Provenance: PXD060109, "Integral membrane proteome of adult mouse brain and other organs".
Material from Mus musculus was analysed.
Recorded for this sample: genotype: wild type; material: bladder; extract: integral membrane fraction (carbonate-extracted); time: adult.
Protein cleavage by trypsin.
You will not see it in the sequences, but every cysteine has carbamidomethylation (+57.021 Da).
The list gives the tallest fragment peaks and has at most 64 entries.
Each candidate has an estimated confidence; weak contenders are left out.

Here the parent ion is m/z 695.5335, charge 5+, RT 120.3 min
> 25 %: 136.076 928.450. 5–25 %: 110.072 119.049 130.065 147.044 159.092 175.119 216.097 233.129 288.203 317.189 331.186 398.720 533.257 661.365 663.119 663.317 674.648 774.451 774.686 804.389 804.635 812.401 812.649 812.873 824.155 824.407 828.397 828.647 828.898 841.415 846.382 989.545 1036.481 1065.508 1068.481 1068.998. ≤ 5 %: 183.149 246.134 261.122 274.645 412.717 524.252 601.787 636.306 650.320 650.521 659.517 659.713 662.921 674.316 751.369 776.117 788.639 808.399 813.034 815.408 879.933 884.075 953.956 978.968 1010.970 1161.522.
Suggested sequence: YPIE(me)HGIITNWDDM(ox)EKIWHHSFYNELR (prob. 80%)
Assignments:
110.072,H immonium
136.076,Y immonium
159.092,W immonium
175.119,y1
216.097,TN internal
233.129,a2
261.122,b2
288.203,y2
412.717,b7^2
524.252,y8-H2O^2
533.257,y8^2
601.787,y9^2
636.306,b5-H2O
661.365,PIE(me)HGI internal
662.921,y26^5
663.119,y26^5 13C
663.317,y26^5 13C2
674.316,y15^3
674.648,y15^3 13C
751.369,y11^2
774.686,y17^3
815.408,y12^2
841.415,y6
846.382,y19^3
879.933,y13^2
884.075,y20^3
928.450,y7
978.968,y15-CH4SO^2
1010.970,y15^2
1036.481,y16-CH4SO^2
1065.508,y8
1068.481,y16^2
1161.522,y17^2